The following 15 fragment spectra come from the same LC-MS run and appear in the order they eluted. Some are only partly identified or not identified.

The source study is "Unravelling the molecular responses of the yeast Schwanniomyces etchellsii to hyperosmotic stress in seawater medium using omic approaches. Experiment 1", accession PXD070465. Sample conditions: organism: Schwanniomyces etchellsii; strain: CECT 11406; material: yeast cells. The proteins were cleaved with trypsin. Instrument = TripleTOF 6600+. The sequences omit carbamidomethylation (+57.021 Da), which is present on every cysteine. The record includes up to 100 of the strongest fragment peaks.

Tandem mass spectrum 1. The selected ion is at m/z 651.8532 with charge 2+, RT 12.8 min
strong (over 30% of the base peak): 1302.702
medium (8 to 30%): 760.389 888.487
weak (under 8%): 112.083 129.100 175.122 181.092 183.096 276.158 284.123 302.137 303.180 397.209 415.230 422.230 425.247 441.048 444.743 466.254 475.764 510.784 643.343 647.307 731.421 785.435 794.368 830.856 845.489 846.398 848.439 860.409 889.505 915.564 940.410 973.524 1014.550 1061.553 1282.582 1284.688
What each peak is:
  175.122 y1+
  284.123 b3-H2O+
  302.137 b3+
  303.180 y2+
  397.209 b4-H2O+
  444.743 y7++
  643.343 parent-NH3++
  647.307 y5+
  760.389 y6+
  785.435 b7+
  888.487 y7+
  1302.702 parent+
Matches:
1) [Acetyl]-SATIKLENTQR (99%)
Intensity explained: 78%; Measured neutral mass: 1301.692 Da; Stretches of unproven order: S1-T3, N8-T9

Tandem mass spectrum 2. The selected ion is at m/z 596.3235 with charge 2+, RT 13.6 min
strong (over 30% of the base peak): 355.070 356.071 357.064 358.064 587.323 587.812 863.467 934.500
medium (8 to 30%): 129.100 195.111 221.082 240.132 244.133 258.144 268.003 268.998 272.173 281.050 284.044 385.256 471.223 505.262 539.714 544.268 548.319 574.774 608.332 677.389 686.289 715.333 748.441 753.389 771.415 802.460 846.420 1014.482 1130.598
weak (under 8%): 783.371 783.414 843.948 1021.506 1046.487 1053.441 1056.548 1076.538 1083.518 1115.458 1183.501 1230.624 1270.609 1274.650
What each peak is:
  240.132 b2-H2O+
  258.144 b2+
  272.173 y2+
  385.256 y3+
  548.319 y4+
  587.323 parent-H2O++
  587.812 parent-NH3++
  748.441 y6+
  863.467 y7+
  934.500 y8+
Matches:
1) EKADSIYIPR (99%)
Intensity explained: 39%; Measured neutral mass: 1190.632 Da; Stretches of unproven order: E1-K2, S5-I6, P9-R10

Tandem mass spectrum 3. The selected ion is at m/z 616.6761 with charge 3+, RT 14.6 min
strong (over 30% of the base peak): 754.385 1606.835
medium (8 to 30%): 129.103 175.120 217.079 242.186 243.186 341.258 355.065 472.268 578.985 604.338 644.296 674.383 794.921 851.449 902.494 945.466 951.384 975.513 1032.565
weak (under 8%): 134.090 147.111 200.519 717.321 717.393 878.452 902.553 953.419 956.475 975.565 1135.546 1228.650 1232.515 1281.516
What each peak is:
  129.103 y1-H2O+
  147.111 y1+
  242.186 b2+
  341.258 b3+
  472.268 y4+
  754.385 y12++
  794.921 y13-H2O++
  851.449 b14++
  902.494 y7+
  1606.835 y13+
Matches:
1) LKVDEFITHRHPLDK (90%)
Intensity explained: 59%; Measured neutral mass: 1847.006 Da; Stretches of unproven order: L1-K2, D4-T8, H9-H11, P12-D14

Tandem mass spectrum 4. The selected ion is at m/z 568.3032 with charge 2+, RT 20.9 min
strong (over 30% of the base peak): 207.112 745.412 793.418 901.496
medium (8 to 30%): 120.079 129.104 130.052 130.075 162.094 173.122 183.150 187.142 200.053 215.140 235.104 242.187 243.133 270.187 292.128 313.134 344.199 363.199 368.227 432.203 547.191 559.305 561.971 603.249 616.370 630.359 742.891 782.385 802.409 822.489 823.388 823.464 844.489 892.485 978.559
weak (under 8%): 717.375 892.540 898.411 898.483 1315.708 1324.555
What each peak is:
  120.079 imm(F)
  207.112 a2+
  235.104 b2+
  292.128 b3+
  559.305 parent-H2O++
  616.370 y6+
  745.412 y7+
  844.489 y8+
  901.496 y9+
Matches:
1) SFGVEAIDVAK (90%)
Intensity explained: 42%; Measured neutral mass: 1134.592 Da; Stretches of unproven order: S1-F2, A6-K11

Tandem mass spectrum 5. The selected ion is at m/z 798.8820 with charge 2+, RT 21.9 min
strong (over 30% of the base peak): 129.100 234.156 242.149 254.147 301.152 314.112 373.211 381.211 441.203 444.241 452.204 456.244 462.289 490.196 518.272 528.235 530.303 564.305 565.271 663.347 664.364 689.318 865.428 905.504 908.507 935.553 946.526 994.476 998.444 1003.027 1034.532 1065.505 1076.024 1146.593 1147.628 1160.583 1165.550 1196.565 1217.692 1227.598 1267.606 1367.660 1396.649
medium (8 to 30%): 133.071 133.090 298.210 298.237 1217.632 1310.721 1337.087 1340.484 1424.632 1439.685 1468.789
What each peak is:
  129.100 y1-H2O+
  381.211 y3+
  865.428 y9+
  994.476 y10+
  1065.505 y11+
  1196.565 y12+
  1267.606 y13+
  1396.649 y14+
Matches:
1) ISEAMAEGGVDGVFSK (90%)
Intensity explained: 21%; Measured neutral mass: 1595.749 Da; Stretches of unproven order: I1-S2, G8-V13, F14-K16

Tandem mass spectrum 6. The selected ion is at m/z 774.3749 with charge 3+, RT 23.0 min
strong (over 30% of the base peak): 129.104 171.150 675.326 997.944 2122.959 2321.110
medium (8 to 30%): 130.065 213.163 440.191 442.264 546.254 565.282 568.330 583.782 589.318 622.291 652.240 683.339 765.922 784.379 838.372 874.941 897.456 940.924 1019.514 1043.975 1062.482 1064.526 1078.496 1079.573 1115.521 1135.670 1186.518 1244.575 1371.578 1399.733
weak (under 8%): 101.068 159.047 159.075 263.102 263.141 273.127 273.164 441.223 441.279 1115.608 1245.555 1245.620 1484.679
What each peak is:
  171.150 a2+
  442.264 b4+
  546.254 y4+
  784.379 y6+
  838.372 y14++
  897.456 y7+
  997.944 y17++
  1115.521 y9+
  1244.575 y10+
  2122.959 y18+
  2321.110 parent+
Matches:
1) VVKDFGCTAVESMLTHNQER (90%)
Intensity explained: 39%; Measured neutral mass: 2320.103 Da; Stretches of unproven order: F5-G6, C7-V10, S12-M13, T15-H16, N17-R20

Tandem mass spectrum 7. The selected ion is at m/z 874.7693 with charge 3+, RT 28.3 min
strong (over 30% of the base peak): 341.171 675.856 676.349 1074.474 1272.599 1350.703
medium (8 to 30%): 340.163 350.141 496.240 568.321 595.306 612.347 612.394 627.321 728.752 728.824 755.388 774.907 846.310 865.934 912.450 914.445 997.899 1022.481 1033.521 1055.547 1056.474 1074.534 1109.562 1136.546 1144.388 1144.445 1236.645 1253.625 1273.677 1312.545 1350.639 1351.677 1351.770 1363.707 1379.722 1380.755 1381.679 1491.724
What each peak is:
  496.240 int. PAEPT
  627.321 y12++
  675.856 y13++
  774.907 y15++
  865.934 y17-H2O++
  1055.547 y10+
  1056.474 b10-H2O+
  1074.474 b10+
  1236.645 y12-NH3+
  1272.599 b12+
  1350.703 y13+
Matches:
1) ETKTESTPAEPTPPTSNVFSIFGGK (60%)
2) another sequence or form (40%)
Measured neutral mass: 2621.286 Da

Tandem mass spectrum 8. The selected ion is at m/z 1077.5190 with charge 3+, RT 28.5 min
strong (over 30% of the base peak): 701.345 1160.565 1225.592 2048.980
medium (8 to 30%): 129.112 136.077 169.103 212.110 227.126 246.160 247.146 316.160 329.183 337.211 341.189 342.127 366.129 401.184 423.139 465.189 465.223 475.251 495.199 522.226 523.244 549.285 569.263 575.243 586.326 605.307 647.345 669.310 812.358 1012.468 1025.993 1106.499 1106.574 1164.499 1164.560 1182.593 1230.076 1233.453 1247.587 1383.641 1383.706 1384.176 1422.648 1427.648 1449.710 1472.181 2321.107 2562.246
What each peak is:
  136.077 imm(Y)
  329.183 y3-NH3+
  366.129 b3+
  465.189 b4+
  475.251 y4+
  522.226 b5+
  669.310 y11++
  701.345 y6+
  1012.468 b9+
  1160.565 y23++
  1164.560 b11-H2O+
  2048.980 y20+
  2562.246 y25+
Matches:
1) SDYVGFLETGIPSGGIATGADEYKTPEEQAK (90%)
Intensity explained: 41%; Measured neutral mass: 3229.535 Da; Stretches of unproven order: S1-Y3, L7-E8, G10-I11, P12-A20, D21-T25, P26-E27, E28-K31

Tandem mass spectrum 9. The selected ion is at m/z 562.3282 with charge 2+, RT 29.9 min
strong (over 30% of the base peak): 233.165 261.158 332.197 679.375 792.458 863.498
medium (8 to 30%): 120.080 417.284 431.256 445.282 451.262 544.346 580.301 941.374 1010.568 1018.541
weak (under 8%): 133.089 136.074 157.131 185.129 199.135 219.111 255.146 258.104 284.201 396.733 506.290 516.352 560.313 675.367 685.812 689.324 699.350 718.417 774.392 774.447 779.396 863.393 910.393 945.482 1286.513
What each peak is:
  120.080 imm(F)
  157.131 a2+
  185.129 b2+
  219.111 int. AF
  261.158 y2+
  332.197 b3+
  396.733 y7++
  445.282 y4+
  679.375 b6+
  774.447 b7-H2O+
  792.458 b7+
  863.498 b8+
  1010.568 y9+
Matches:
1) LAFSLFIANK (35%)
2) LASFLFIANK (35%)
3) another sequence or form (30%)
The peaks leave doubt about the order of one residue pair.
Measured neutral mass: 1122.642 Da

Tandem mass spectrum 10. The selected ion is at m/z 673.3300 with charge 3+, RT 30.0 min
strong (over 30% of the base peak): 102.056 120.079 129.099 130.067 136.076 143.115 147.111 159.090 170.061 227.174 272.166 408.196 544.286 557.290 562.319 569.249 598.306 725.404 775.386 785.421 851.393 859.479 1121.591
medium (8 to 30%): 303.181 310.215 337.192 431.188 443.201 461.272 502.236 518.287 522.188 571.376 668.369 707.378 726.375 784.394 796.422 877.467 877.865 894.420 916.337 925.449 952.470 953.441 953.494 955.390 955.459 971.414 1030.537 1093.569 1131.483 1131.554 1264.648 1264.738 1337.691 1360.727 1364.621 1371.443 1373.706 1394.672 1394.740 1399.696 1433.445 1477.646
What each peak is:
  102.056 imm(E)
  136.076 imm(Y)
  147.111 y1+
  408.196 b3+
  461.272 y4+
  562.319 y5+
  707.378 y6-H2O+
  796.422 y7+
  851.393 b7+
  925.449 y8+
Matches:
1) YMILQSDLEEAYTSQVK (90%)
Intensity explained: 22%; Measured neutral mass: 2016.968 Da; Stretches of unproven order: Y1-I3, L4-D7, L8-E9, A11-Y12, S14-V16

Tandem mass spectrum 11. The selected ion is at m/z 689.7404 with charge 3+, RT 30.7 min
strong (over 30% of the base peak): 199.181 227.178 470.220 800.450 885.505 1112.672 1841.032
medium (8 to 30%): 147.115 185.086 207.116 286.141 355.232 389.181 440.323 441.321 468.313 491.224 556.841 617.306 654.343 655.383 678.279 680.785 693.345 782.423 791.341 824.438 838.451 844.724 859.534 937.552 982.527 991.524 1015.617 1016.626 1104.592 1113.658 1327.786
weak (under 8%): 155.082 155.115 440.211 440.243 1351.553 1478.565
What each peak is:
  147.115 y1+
  155.082 int. PG
  199.181 a2+
  227.178 b2+
  355.232 b4+
  440.323 a5+
  468.313 b5+
  556.841 y11++
  655.383 y13-NH3++
  800.450 y16++
  824.438 b9-H2O+
  859.534 y8+
  885.505 y18++
  937.552 b10-H2O+
  1015.617 y10+
  1112.672 y11+
  1841.032 y19+
Matches:
1) LLAGIGSETLPGVLDAATLKK (90%)
Intensity explained: 58%; Measured neutral mass: 2066.199 Da; Stretches of unproven order: G6-L10, G12-V13, L14-K20

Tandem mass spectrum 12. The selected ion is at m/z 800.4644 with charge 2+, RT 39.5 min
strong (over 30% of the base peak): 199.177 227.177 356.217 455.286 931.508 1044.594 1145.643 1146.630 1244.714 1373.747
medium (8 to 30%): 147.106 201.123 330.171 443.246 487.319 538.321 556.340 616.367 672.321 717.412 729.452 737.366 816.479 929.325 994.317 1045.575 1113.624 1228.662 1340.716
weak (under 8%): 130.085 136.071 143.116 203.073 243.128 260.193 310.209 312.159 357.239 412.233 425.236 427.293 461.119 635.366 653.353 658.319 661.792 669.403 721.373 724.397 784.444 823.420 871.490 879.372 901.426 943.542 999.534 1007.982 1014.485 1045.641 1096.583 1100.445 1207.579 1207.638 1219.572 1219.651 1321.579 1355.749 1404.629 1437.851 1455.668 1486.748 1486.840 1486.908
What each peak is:
  130.085 y1-NH3+
  199.177 a2+
  201.123 int. VT
  227.177 b2+
  260.193 y2+
  356.217 b3+
  427.293 a4+
  455.286 b4+
  487.319 y4+
  538.321 b5-H2O+
  556.340 b5+
  616.367 y5+
  729.452 y6+
  784.444 b7+
  816.479 y7+
  871.490 b8+
  931.508 y8+
  1044.594 y9+
  1113.624 b10+
  1145.643 y10+
  1244.714 y11+
  1340.716 b12+
  1355.749 y12-H2O+
  1373.747 y12+
  1486.840 y13+
Matches:
1) IIEVTLDSLENILK (99%)
Intensity explained: 67%; Measured neutral mass: 1598.914 Da; Stretches of unproven order: N11-I12, L13-K14

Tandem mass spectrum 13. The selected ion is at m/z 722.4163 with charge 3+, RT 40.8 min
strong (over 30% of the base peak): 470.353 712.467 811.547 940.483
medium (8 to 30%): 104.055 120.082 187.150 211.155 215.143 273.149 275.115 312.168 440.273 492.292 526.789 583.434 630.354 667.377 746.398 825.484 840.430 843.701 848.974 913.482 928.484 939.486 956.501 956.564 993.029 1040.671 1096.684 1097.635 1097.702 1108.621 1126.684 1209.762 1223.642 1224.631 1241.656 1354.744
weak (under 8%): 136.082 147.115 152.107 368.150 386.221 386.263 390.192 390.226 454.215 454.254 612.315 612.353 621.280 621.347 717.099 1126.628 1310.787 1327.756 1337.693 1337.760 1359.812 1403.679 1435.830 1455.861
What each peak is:
  120.082 imm(F)
  147.115 y1+
  273.149 b5-H2O++
  526.789 b9-NH3++
  583.434 y5+
  612.315 b11-H2O++
  712.467 y6+
  811.547 y7+
  840.430 b7-NH3+
  939.486 b8-NH3+
  956.501 b8+
  1096.684 y10+
  1108.621 b10-H2O+
  1126.628 b10+
  1209.762 y11+
  1223.642 b11-H2O+
  1224.631 b11-NH3+
  1241.656 b11+
  1337.693 b12-NH3+
  1354.744 b12+
  1455.861 y13+
Matches:
1) QTVPHFFVLGDLVELPIIK (90%)
Intensity explained: 43%; Measured neutral mass: 2164.227 Da; Stretches of unproven order: Q1-F6, F7-V8, L15-I18

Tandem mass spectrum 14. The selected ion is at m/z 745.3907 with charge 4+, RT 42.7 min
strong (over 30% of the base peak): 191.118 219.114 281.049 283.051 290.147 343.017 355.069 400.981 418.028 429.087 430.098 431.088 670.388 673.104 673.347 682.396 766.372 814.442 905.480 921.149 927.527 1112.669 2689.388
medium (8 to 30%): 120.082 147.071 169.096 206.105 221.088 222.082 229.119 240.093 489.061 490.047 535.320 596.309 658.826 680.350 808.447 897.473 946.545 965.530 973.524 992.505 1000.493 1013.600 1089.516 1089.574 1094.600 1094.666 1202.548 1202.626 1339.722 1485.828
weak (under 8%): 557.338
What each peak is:
  120.082 imm(F)
  191.118 a2+
  219.114 b2+
  290.147 b3+
  670.388 y13++
  673.104 y26++++
  682.396 y6+
  808.447 y15++
  1013.600 y9+
  1094.666 y10-H2O+
  1112.669 y10+
  2689.388 y26+
Matches:
1) AFAPTTSNTGKGTEFEGAVVALFHLLGSR (90%)
Intensity explained: 34%; Measured neutral mass: 2977.534 Da; Stretches of unproven order: A1-F2, P4-E14, F15-E16, G17-V19, A21-F23, H24-R29
Looks chimeric with: KFLPAADALLEM[Oxidation]IVLHLPSPVTAQAYR/4 at m/z 745.91, with b5+ 557.338, b8+ 814.442, y8+ 905.480, b9+ 927.527

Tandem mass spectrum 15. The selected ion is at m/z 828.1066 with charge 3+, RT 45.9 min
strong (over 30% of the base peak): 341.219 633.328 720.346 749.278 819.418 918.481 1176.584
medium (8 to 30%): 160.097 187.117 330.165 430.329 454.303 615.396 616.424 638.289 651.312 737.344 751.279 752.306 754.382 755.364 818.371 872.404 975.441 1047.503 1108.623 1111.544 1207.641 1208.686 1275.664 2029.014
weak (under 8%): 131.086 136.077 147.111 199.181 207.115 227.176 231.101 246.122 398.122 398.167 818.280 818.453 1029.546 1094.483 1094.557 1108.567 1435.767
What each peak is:
  199.181 int. LL-CO
  227.176 int. LL
  341.219 b4+
  454.303 b5+
  633.328 y5+
  720.346 y6+
  819.418 y7+
  918.481 y8+
  1176.584 y10+
  1275.664 y11+
  1435.767 b15+
  2029.014 y19+
Matches:
1) GLLGLPDSLGNAVVEEVVSDTELR (90%)
Intensity explained: 48%; Measured neutral mass: 2481.298 Da; Stretches of unproven order: G1-G4, P6-V13, D20-R24